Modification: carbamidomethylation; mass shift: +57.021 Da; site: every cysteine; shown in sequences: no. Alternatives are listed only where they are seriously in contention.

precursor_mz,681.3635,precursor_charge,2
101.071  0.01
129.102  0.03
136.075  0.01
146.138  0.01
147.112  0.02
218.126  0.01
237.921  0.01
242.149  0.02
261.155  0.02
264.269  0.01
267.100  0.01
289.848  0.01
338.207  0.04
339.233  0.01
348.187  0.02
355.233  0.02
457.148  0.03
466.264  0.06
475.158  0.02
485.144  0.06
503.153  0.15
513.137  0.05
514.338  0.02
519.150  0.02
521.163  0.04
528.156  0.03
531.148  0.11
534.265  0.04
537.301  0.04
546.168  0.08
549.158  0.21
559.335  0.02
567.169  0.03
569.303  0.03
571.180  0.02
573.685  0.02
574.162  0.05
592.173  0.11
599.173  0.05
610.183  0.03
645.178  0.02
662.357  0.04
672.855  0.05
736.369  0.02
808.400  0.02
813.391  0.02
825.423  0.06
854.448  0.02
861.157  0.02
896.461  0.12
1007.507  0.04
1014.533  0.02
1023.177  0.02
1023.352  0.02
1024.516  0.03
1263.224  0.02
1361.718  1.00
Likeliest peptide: [Gln->pyro-Glu]-QLLQAYKWSNK - 99%
Modified residues: cyclisation to pyroglutamate on the N-terminus; Formula: C64H96N16O17; Theoretical neutral mass: 1360.7139 Da; Precursor error: -1.1 ppm; Explained intensity: 54%; Cleavages seen: 9 of 10; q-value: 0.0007; From protein: Mediator of RNA polymerase II transcription subunit 27 (MED27, Q6P2C8); Location: 106-116; Species: Homo sapiens; Neutral mass: 1360.712 Da
Annotation:
101.071  0.01 <imm. Q>
129.102  0.03 <y1-H2O>
136.075  0.01 <imm. Y>
146.138  0.01 <n/a>
147.112  0.02 <y1>
218.126  0.01 <n/a>
237.921  0.01 <n/a>
242.149  0.02 <n/a>
261.155  0.02 <y2>
264.269  0.01 <n/a>
267.100  0.01 <n/a>
289.848  0.01 <n/a>
338.207  0.04 <b3>
339.233  0.01 <n/a>
348.187  0.02 <y3>
355.233  0.02 <internal-LLQ>
457.148  0.03 <n/a>
466.264  0.06 <b4>
475.158  0.02 <n/a>
485.144  0.06 <n/a>
503.153  0.15 <n/a>
513.137  0.05 <n/a>
514.338  0.02 <n/a>
519.150  0.02 <n/a>
521.163  0.04 <n/a>
528.156  0.03 <n/a>
531.148  0.11 <n/a>
534.265  0.04 <y4>
537.301  0.04 <b5>
546.168  0.08 <n/a>
549.158  0.21 <n/a>
559.335  0.02 <n/a>
567.169  0.03 <n/a>
569.303  0.03 <y9++>
571.180  0.02 <n/a>
573.685  0.02 <n/a>
574.162  0.05 <n/a>
592.173  0.11 <n/a>
599.173  0.05 <n/a>
610.183  0.03 <n/a>
645.178  0.02 <n/a>
662.357  0.04 <y5>
672.855  0.05 <parent-NH3++>
736.369  0.02 <n/a>
808.400  0.02 <y6-NH3>
813.391  0.02 <n/a>
825.423  0.06 <y6>
854.448  0.02 <n/a>
861.157  0.02 <n/a>
896.461  0.12 <y7>
1007.507  0.04 <n/a>
1014.533  0.02 <b8>
1023.177  0.02 <n/a>
1023.352  0.02 <n/a>
1024.516  0.03 <y8>
1263.224  0.02 <n/a>
1361.718  1.00 <parent>

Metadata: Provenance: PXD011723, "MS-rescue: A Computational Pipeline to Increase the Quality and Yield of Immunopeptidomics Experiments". This one is from Homo sapiens. Recorded for this sample: strain: Jurkat; material: cells; health: T-cell acute lymphoblastic leukemia; treatment: lysis with sodium deoxycholate; dose: 0.25% (w/v); extract: HLA class I immunoprecipitation (W6/32); fraction: pooled odd fractions. A protease was not used on the sample before the peptides were measured. Instrument: Orbitrap Fusion Lumos.